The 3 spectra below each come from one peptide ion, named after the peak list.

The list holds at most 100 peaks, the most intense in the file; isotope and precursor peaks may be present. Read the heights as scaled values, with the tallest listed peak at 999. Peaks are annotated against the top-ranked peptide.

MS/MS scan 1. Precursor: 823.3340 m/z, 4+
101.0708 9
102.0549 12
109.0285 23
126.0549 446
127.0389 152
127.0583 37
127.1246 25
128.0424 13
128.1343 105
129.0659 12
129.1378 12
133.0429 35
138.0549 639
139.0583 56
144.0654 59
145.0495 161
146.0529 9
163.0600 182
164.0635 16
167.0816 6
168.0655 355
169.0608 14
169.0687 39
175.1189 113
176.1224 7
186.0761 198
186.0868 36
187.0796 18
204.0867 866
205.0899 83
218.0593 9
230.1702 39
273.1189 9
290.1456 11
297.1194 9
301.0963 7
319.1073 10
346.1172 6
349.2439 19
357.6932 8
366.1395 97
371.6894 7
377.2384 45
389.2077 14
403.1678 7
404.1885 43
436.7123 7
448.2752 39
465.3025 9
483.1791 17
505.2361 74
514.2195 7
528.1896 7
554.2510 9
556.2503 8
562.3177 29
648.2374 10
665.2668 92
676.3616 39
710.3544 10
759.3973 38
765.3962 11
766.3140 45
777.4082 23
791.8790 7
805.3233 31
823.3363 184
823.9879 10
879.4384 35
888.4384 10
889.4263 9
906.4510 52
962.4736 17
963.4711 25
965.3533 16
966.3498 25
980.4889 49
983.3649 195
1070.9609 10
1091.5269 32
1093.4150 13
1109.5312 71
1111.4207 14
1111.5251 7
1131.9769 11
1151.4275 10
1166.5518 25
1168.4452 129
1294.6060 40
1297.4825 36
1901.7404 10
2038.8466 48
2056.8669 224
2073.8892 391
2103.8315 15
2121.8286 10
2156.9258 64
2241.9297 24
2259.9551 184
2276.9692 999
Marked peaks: 101.0708: imm Q; 102.0549: imm E; 127.1246: reporter; 128.1343: reporter; 129.1378: reporter; 133.0429: imm C(cam); 138.0549: HexNAc fragment; 139.0583: HexNAc fragment 13C; 144.0654: HexNAc fragment; 168.0655: HexNAc-2H2O; 169.0687: HexNAc-2H2O 13C; 175.1189: y1; 176.1224: y1 13C; 186.0761: HexNAc-H2O; 186.0868: internal AN; 187.0796: HexNAc-H2O 13C; 204.0867: HexNAc; 205.0899: HexNAc 13C; 218.0593: internal C(cam)G; 230.1702: whole tag; 290.1456: y2; 301.0963: internal C(cam)GT-H2O; 319.1073: internal C(cam)GT; 346.1172: internal GQC(cam); 349.2439: a1; 366.1395: HexHexNAc; 377.2384: b1; 404.1885: y3; 448.2752: b2; 483.1791: y8-H2O 2+; 505.2361: y4; 562.3177: b3; 665.2668: y5; 676.3616: b4; 759.3973: b5-H2O; 766.3140: y6; 777.4082: b5; 805.3233: y7-H2O; 823.3363: precursor 4+; 888.4384: b6-H2O; 906.4510: b6; 963.4711: b7; 965.3533: y8-H2O; 983.3649: y8; 1091.5269: b8; 1093.4150: y9-H2O; 1111.4207: y9; 1151.4275: y10-NH3; 1168.4452: y10; 1297.4825: y11; 2073.8892: Y0; 2276.9692: Y1
Leading candidate: (tmt)-FAN(HexNAc2Hex5)NTEGQC(cam)GTC(cam)TNDR 0.90
Molecular formula: C124[13C]4H205N28[15N]O67S2
Calculated mass: 3289.3072 Da
From protein: Mucin-5AC (MUC5AC, P98088)

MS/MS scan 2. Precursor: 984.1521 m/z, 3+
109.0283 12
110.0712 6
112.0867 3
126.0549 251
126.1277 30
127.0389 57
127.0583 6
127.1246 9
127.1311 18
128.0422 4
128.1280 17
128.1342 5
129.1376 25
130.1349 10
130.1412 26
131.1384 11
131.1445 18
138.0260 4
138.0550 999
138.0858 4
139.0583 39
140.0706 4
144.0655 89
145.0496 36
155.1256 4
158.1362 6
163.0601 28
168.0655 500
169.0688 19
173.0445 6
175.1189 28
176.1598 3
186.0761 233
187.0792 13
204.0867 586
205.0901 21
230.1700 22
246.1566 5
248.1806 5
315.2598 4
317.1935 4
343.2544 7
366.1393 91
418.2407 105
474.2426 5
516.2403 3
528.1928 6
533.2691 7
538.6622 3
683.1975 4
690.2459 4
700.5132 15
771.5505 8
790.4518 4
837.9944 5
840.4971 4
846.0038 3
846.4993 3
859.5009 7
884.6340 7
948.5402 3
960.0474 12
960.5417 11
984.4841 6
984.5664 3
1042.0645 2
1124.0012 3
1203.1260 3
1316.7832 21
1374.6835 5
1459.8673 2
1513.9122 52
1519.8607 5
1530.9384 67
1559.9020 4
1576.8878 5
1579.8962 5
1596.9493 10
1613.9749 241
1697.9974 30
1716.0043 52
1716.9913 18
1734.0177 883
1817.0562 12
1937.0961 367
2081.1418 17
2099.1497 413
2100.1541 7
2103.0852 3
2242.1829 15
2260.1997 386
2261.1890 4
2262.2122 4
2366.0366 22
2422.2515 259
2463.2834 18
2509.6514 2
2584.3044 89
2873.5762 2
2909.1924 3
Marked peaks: 112.0867: imm R-NH3; 126.1277: reporter; 127.1246: reporter; 127.1311: reporter; 128.1280: reporter; 128.1342: reporter; 129.1376: reporter; 130.1349: reporter; 130.1412: reporter; 131.1384: reporter; 131.1445: reporter; 138.0550: HexNAc fragment; 139.0583: HexNAc fragment 13C; 144.0655: HexNAc fragment; 168.0655: HexNAc-2H2O; 169.0688: HexNAc-2H2O 13C; 175.1189: y1; 186.0761: HexNAc-H2O; 187.0792: HexNAc-H2O 13C; 204.0867: HexNAc; 205.0901: HexNAc 13C; 230.1700: whole tag; 366.1393: HexHexNAc; 418.2407: y4; 700.5132: b2; 1530.9384: Y0; 1734.0177: Y1; 1937.0961: Y2; 2099.1497: Y3; 2100.1541: Y3 13C
Leading candidate: (tmt)-LK(tmt)AIN(HexNAc3Hex5)DTAAR 0.90
Molecular formula: C115[13C]8H210N20[15N]2O59
Calculated mass: 2949.4318 Da
From protein: Desmocollin-2 (DSC2, Q02487)

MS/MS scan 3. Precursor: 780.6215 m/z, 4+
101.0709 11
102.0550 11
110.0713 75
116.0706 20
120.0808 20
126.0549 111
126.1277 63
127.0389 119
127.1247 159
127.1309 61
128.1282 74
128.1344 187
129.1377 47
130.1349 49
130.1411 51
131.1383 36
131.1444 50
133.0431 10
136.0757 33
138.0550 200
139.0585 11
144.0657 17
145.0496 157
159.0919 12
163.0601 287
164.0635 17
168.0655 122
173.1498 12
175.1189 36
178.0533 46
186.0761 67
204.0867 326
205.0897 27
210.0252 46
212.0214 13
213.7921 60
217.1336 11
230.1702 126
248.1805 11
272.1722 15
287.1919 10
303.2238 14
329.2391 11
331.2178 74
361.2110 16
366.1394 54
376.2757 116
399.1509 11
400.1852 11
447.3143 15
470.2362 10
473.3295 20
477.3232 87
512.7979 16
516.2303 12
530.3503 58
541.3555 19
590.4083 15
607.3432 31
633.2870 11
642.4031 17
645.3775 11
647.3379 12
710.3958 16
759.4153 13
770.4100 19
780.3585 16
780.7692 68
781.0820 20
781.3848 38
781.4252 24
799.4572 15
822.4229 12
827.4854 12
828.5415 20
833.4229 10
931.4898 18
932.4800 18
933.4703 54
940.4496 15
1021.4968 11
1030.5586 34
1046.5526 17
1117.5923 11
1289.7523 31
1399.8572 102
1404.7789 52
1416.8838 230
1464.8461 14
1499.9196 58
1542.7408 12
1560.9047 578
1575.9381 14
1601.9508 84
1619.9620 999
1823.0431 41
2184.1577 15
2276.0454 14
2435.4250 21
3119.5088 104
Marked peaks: 126.1277: reporter; 127.1247: reporter; 127.1309: reporter; 128.1282: reporter; 128.1344: reporter; 129.1377: reporter; 130.1349: reporter; 130.1411: reporter; 131.1383: reporter; 131.1444: reporter; 138.0550: HexNAc fragment; 139.0585: HexNAc fragment 13C; 144.0657: HexNAc fragment; 168.0655: HexNAc-2H2O; 186.0761: HexNAc-H2O; 204.0867: HexNAc; 205.0897: HexNAc 13C; 230.1702: whole tag; 287.1919: y3-NH3 2+; 303.2238: a1; 331.2178: b1; 366.1394: HexHexNAc; 376.2757: y1; 477.3232: y2; 541.3555: b3; 590.4083: y3; 642.4031: b4; 770.4100: Y5 3+; 827.4854: b6; 1416.8838: Y0; 1619.9620: Y1; 1823.0431: Y2
Leading candidate: (tmt)-TPLTAN(HexNAc2Hex8)ITK(tmt) 0.90
Molecular formula: C122[13C]8H221N15[15N]2O68
Calculated mass: 3118.4567 Da

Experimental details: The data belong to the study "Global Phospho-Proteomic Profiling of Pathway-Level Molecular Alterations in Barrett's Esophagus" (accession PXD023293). The sample material stems from Homo sapiens. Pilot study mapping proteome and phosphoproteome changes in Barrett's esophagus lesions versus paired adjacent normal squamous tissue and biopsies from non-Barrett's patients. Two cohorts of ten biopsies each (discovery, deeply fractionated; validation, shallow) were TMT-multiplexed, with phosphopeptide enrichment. The peptides come from proteins digested with trypsin. Instrument: Q Exactive HF-X. Where isotope peaks gave a fragment's charge, it was converted to its singly charged m/z.